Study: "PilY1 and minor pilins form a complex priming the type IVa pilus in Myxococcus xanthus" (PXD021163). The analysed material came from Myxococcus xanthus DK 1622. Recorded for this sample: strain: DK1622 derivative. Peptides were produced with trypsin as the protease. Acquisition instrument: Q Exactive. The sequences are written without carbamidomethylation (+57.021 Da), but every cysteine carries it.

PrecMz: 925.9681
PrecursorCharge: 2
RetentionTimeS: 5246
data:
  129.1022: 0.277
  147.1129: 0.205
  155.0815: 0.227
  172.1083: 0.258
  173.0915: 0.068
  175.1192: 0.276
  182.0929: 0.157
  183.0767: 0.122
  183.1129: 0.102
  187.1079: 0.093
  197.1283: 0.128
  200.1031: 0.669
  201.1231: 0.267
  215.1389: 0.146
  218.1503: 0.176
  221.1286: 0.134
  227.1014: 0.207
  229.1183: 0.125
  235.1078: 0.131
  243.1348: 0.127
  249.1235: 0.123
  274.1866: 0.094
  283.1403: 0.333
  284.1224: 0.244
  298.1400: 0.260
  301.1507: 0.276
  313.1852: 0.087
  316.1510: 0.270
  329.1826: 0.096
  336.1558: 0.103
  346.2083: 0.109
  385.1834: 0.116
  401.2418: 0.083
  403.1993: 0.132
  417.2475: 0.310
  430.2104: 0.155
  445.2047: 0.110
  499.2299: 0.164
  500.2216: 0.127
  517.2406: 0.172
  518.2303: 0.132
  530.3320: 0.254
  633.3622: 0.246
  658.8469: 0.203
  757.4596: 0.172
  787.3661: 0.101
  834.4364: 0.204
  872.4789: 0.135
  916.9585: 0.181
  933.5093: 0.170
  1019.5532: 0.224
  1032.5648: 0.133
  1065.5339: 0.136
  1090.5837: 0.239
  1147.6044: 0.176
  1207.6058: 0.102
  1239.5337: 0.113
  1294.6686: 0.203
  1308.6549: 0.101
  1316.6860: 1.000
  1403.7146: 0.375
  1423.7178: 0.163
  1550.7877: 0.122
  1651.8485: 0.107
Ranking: {"QATFSPEAFDQVLAQAK": 0.99}
Modified residues: none; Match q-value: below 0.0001; Protein match: Thiol:disulfide interchange protein DsbD (dbsD, Q1D2G8); Residues: 382-398; Order taken from the database: Q1-A2, P6-E7, Q11-V12
Interpreted peaks: 1316.6860 (y12), 200.1031 (b2), 1403.7146 (y13), 283.1403 (b3-H2O), 417.2475 (y4), 129.1022 (y1-H2O), 301.1507 (b3), 201.1231 (y2-NH3), 298.1400 (int PEA), 172.1083 (a2), 530.3320 (y5), 284.1224 (b3-NH3), 1090.5837 (y10), 155.0815 (int AT-H2O), 1019.5532 (y9), 227.1014 (int PE), 147.1129 (y1), 658.8469 (y12²⁺), 916.9585 (prec-H2O²⁺), 218.1503 (y2), 517.2406 (b5-H2O), 757.4596 (y7), 182.0929 (b2-H2O), 430.2104 (b4-H2O), 872.4789 (y8), 221.1286 (int TF-CO), 518.2303 (b5-NH3), 235.1078 (int FS), 249.1235 (int TF), 183.0767 (b2-NH3), 1550.7877 (y14), 346.2083 (y3), 1651.8485 (y15), 336.1558 (int TFS), 329.1826 (y3-NH3), 313.1852 (int LAQ), 173.0915 (int AT)